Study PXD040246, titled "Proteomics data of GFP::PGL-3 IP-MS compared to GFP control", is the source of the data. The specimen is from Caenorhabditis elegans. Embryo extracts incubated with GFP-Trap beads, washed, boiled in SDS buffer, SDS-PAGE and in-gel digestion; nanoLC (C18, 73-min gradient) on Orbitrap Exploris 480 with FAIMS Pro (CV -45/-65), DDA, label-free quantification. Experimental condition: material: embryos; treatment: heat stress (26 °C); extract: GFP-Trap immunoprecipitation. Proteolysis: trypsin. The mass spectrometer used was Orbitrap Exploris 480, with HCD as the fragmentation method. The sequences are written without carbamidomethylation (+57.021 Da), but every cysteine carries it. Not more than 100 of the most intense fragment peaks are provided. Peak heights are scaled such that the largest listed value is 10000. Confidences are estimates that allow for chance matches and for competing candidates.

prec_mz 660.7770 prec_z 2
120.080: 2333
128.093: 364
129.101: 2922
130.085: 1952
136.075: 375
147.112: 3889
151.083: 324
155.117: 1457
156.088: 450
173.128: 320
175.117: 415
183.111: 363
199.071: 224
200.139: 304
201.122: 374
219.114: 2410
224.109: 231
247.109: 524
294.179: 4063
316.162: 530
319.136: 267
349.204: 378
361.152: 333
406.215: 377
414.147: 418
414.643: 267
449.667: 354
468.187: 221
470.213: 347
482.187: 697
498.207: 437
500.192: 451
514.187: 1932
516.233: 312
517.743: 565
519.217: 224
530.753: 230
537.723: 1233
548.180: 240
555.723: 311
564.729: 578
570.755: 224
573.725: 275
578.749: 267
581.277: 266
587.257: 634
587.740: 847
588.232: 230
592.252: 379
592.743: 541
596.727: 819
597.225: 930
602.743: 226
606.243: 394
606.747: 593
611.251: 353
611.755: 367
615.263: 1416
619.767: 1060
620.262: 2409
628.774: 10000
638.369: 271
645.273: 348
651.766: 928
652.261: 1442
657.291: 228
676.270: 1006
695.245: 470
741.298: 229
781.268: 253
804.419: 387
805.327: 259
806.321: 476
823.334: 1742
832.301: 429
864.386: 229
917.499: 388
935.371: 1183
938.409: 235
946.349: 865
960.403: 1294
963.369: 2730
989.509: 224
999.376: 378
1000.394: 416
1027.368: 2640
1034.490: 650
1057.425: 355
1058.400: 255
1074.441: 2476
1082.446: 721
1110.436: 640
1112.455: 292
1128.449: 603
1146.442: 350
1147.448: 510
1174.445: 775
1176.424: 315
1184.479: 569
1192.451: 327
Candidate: M[Oxidation]VNHFCAEFK with a sodium ion in place of a proton (+21.982 Da); the site is not settled
Estimated probability: 0.90
Alternatives: -
Source protein: Heat shock protein hsp-1 (hsp-1, P09446); Protein positions: 238-247; Precursor neutral mass: 1319.539 Da
Fragment ions: 120.080 (imm F); 129.101 (y1-H2O); 130.085 (y1-NH3); 147.112 (y1); 183.111 (b2-CH4SO); 219.114 (a2); 247.109 (b2); 294.179 (y2); 361.152 (b3); 470.213 (a4); 498.207 (b4); 514.187 (b8 2+); 516.233 (y4); 537.723 (y8 2+); 578.749 (y9-NH3 2+); 581.277 (b5-CH4SO); 587.257 (y9 2+); 628.774 (parent-CH4SO 2+); 645.273 (b5); 651.766 (parent-H2O 2+); 652.261 (parent-NH3 2+); 676.270 (y5); 805.327 (y6-H2O); 806.321 (y6-NH3); 823.334 (y6); 960.403 (y7); 963.369 (b8-CH4SO); 999.376 (a8); 1027.368 (b8); 1057.425 (y8-NH3); 1074.441 (y8); 1110.436 (b9-CH4SO); 1146.442 (a9); 1174.445 (b9)